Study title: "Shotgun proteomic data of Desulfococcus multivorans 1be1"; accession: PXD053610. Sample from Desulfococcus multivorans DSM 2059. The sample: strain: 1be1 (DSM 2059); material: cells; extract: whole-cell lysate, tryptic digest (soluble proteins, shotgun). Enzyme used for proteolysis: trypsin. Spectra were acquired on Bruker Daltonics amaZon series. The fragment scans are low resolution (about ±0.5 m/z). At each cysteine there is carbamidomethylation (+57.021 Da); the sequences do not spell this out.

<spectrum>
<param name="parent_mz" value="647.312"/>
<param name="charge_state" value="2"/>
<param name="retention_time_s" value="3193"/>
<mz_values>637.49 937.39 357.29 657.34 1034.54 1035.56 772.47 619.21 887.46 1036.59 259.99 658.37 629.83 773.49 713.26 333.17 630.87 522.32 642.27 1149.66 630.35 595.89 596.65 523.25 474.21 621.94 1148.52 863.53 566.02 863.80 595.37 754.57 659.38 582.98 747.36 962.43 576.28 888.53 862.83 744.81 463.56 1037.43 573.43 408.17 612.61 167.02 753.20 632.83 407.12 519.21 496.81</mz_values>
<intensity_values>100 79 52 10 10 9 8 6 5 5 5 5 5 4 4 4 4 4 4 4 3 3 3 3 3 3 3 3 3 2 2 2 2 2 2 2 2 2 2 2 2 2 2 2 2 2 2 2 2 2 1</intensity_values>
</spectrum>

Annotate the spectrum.
| m/z | ion |
|---|---|
| 357.29 | y3 +PIK |
| 657.34 | y6 +QGD |
| 772.47 | y7 +D |
| 887.46 | y8 +D |
| 1034.54 | y9 +F |
| 522.32 | b4 |
| 637.49 | b5 +D |
| 937.39 | b8 +QGD |
| 619.21 | b5-H2O |
| 747.36 | b6-H2O |
| 658.37 | y6 13C |
| 773.49 | y7 13C |
| 888.53 | y8 13C |

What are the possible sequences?
MKFDDQGDPIK (prob. 99%)

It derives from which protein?
Extracellular ligand-binding receptor (dsmv_2815, S7UY30), residues 357 to 367.

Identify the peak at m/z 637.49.
m/z: 637.49 | Ion: b5 | Description: the first 5 residues (MKFDD), charge 1+

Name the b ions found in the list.
b4, b5 and b8.